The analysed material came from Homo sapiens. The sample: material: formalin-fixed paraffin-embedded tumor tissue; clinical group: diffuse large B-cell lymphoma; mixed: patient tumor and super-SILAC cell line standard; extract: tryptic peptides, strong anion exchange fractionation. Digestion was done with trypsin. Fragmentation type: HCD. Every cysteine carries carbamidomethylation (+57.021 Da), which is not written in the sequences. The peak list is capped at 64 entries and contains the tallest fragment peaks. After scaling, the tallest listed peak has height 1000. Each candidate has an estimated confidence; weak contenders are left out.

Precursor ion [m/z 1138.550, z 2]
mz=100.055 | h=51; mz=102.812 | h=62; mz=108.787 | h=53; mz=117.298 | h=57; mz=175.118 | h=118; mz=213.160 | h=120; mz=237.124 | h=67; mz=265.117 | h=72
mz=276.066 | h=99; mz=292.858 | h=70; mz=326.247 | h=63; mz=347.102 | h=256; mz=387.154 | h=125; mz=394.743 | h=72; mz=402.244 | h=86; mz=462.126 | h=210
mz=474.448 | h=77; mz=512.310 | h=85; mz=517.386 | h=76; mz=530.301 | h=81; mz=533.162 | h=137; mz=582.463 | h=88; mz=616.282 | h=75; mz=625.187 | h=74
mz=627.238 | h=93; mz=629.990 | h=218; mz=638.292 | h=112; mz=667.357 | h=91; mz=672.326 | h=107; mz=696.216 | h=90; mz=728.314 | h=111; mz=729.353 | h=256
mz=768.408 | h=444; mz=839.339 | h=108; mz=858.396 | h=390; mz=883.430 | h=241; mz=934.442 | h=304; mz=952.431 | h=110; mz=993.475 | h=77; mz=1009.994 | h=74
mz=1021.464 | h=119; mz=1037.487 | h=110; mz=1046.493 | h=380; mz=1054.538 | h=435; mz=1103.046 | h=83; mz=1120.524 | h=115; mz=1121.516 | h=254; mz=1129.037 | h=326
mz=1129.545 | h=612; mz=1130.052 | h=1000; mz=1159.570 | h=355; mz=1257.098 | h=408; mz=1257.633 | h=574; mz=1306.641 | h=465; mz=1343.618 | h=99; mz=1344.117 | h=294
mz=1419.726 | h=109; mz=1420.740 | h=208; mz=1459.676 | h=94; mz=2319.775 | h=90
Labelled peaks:
* 175.118 = y1 +R
* 402.244 = y3 +NL
* 530.301 = y4 +Q
* 667.357 = y5 +H
* 768.408 = y6 +T
* 883.430 = y7 +D
* 1046.493 = y8 +Y
* 1159.570 = y9 +L
* 1306.641 = y10 +F
* 1419.726 = y11 +L
* 1009.994 = y16(2+)
* 728.314 = b6
* 839.339 = b7-18
* 952.431 = b8-18
* 1129.545 = precursor-18(2+)
* 1130.052 = precursor-18(2+)+i
Potential peptides:
#1 QEELNNQ[+0.9840]LFLYDTHQNLR (0.75)
#2 QEELN[+0.9840]NQLFLYDTHQNLR (0.10)
#3 QEELNN[+0.9840]QLFLYDTHQNLR (0.10)
The doubt is over which residue is modified.
From protein: 1-phosphatidylinositol 4,5-bisphosphate phosphodiesterase gamma-2 (PLCG2, P16885) | Protein positions: 1207-1224